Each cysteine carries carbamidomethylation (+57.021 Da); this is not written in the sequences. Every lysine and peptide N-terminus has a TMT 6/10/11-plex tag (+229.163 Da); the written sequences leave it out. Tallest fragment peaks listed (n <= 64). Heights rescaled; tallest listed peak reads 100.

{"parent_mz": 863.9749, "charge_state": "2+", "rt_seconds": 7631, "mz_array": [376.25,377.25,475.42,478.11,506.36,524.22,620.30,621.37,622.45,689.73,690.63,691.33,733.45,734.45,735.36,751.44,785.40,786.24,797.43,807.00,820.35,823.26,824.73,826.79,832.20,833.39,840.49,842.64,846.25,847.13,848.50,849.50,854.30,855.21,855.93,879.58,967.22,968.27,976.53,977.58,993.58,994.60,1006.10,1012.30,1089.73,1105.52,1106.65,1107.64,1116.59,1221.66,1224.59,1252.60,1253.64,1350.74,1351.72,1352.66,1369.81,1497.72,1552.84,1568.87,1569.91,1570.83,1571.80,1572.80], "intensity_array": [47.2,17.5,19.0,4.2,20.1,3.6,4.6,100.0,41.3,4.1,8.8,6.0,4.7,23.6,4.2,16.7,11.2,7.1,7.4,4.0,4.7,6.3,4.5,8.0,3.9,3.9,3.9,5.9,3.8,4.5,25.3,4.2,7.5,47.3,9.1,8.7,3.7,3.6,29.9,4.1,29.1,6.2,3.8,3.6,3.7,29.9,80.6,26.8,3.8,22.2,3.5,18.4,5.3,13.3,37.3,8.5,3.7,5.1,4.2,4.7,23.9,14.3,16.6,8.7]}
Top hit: FEDINQEFVK
Match probability: 0.99
Close rivals: none found
Mods: only the fixed ones | Monoisotopic mass: 1725.9343 Da | Mass error: +0.5 ppm | Matched intensity: 75% | Cleavages seen: 9 of 9 | Protein: Uveal autoantigen with coiled-coil domains and ankyrin repeats (UACA, Q9BZF9) | Location: 890-899 | Organism: Homo sapiens | Observed mass: 1725.935 Da | Order taken from the database: none
Fragment matches: y1 (376.25), y2 (475.42), y3 (622.45), y4 (751.44), y5 (879.58), y6 (993.58), y7 (1106.65), y8 (1221.66), y9 (1350.74), b1 (377.25), b2 (506.36), b3 (621.37), b4 (734.45), b5 (848.50), b6 (976.53), b7 (1105.52), b8 (1252.60), b9 (1351.72), y4-H2O (733.45), y7-NH3 (1089.73), a8 (1224.59), precursor-H2O^2+ (855.21), b4 isotope (735.36), b5 isotope (849.50), b6 isotope (977.58), y6 isotope (994.60), y7 isotope (1107.64), b8 isotope (1253.64), b9 isotope (1352.66)

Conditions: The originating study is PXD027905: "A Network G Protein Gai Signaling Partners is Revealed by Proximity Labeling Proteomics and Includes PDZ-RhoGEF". Organism: Homo sapiens. Enzymatic digestion was performed using trypsin. These are CID spectra acquired on Orbitrap Fusion. Fragment m/z values are accurate only to about 0.5.